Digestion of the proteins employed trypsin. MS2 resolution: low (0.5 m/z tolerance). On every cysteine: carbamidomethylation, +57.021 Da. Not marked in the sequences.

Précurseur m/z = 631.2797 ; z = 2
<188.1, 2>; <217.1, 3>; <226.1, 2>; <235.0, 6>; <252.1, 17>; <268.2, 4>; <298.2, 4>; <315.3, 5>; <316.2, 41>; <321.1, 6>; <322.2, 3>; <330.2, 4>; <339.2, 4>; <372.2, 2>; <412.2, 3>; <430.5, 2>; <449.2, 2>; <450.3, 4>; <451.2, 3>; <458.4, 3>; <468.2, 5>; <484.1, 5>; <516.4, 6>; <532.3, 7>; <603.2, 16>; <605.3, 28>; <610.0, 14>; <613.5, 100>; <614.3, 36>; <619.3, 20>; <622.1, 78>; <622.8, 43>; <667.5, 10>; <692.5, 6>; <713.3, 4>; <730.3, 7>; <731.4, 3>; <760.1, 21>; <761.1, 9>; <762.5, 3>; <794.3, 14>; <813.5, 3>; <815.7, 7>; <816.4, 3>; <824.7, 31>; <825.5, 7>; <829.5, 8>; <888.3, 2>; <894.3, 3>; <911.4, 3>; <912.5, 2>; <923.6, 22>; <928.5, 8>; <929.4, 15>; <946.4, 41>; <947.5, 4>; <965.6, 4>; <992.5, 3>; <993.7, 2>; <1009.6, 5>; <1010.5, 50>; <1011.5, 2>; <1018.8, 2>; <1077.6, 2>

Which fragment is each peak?
235.0 is b2-17 | 252.1 is b2 | 298.2 is y2-18 | 316.2 is y2 | 321.1 is b3-18 | 339.2 is b3 | 450.3 is b4-18 | 468.2 is b4 | 532.3 is y4 | 603.2 is a5 | 622.1 is prec-18^2+ | 713.3 is b6-17 | 730.3 is b6 | 731.4 is b6 isotope | 794.3 is y6 | 923.6 is y7 | 928.5 is b8-18 | 929.4 is b8-17 | 946.4 is b8 | 947.5 is b8 isotope | 992.5 is y8-18 | 993.7 is y8-18 isotope | 1010.5 is y8 | 1011.5 is y8 isotope | 1077.6 is b9

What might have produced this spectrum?
NHSEYVTDMR(+10.01), probability 0.99

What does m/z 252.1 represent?
At m/z 252.1: b2, corresponding to the first 2 residues (NH), charge 1+.